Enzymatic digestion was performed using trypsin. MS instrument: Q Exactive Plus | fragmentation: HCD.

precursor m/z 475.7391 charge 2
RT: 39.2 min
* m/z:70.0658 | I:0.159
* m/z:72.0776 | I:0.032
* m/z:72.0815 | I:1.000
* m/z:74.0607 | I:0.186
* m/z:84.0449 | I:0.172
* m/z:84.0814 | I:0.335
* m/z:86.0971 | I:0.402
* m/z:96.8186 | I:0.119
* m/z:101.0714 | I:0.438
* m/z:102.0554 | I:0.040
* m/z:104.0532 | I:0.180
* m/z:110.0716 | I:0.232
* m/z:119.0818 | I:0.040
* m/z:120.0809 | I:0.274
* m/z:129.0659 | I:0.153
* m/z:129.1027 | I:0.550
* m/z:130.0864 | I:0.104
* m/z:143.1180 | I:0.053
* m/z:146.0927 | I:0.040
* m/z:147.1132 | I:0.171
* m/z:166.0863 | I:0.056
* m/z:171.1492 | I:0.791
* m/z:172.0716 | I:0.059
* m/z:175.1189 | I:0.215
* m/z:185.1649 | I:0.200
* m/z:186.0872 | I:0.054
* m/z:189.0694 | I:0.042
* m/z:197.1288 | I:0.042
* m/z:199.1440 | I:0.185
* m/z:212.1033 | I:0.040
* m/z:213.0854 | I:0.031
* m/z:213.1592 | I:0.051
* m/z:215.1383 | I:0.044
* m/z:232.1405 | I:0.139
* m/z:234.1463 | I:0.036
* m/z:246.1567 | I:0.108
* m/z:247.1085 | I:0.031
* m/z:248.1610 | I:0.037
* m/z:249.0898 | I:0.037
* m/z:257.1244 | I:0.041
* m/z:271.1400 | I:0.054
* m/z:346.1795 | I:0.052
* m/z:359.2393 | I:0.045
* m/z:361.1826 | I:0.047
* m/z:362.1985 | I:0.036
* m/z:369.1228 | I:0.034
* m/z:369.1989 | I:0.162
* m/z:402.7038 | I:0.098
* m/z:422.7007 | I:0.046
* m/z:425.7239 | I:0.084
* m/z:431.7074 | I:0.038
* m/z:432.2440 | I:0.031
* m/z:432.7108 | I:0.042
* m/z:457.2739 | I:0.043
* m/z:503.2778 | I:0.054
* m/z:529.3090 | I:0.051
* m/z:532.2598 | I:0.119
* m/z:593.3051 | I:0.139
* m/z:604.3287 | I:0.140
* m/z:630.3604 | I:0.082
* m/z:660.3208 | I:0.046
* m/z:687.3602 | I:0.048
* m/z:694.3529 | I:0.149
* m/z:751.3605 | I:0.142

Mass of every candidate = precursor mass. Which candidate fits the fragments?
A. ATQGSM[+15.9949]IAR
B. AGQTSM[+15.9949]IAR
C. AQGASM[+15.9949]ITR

Candidate B.

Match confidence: confident
Interpreted peaks:
101.0714: a(2)
86.0971: imm L/I
175.1189: y(1)
74.0607: imm T
104.0532: imm M
84.0449: imm Q-NH3
129.0659: b(2)
694.3529: y(6)
593.3051: y(5)
246.1567: y(2)
402.7038: y(7)-H2O++
630.3604: y(6)-CH4SO
529.3090: y(5)-CH4SO
359.2393: y(3)
257.1244: b(3)
431.7074: y(8)-NH3++
Apparently also in the isolation window: VVM[+15.9949]TADAVK/2 at m/z 475.25, with y(1) 147.1132, b(2) 199.1440, b(3) 346.1795, y(4) 432.2440, y(6) 604.3287, y(7) 751.3605